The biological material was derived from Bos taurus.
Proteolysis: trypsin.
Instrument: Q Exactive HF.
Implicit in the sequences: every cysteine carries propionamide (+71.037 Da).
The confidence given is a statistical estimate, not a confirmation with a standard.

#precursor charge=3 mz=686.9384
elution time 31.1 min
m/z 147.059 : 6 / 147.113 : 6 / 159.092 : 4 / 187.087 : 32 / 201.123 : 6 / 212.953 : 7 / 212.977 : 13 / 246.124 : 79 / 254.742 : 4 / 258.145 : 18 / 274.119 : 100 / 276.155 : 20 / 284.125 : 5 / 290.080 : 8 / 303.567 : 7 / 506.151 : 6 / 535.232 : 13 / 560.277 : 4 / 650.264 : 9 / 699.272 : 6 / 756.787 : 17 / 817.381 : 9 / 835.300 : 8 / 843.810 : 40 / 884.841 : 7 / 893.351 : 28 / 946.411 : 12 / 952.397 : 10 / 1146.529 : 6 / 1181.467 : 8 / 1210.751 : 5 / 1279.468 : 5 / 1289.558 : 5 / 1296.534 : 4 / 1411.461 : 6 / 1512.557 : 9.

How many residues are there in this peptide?
Length: 17 residues.

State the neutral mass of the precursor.
A neutral mass of 2057.793 Da follows from (m/z − 1.00728) × 3.

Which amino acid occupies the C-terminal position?
K, lysine.

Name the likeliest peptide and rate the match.
1. SWVCDTDNDCKDGSDEK (99%)

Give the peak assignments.
147.11 (y1), 276.16 (y2), 535.23 (y5), 650.26 (y6), 952.40 (y8), 1181.47 (y10), 699.27 (y12^2+), 1512.56 (y13), 756.79 (y13^2+), 843.81 (y14^2+), 893.35 (y15^2+), 274.12 (b2), 258.15 (y2-18), 187.09 (y3-18^2+), 1279.47 (y11-17), 835.30 (y14-17^2+), 884.84 (y15-17^2+), 246.12 (a2), 290.08 (CD internal), 506.15 (CDTD internal), 159.09 (Imm-W)

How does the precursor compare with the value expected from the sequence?
A theoretical m/z of 686.9387 puts the error at -0.4 ppm.

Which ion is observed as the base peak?
The signal at m/z 274.119 is annotated b2: the first 2 residues (SW), charge 1+.

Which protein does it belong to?
Low-density lipoprotein receptor-related protein 2 (LRP2, F1N6H1), residues 1126 to 1142.

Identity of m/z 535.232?
The ion y5 gives the peak at m/z 535.232; it corresponds to the last 5 residues (GSDEK), charge 1+.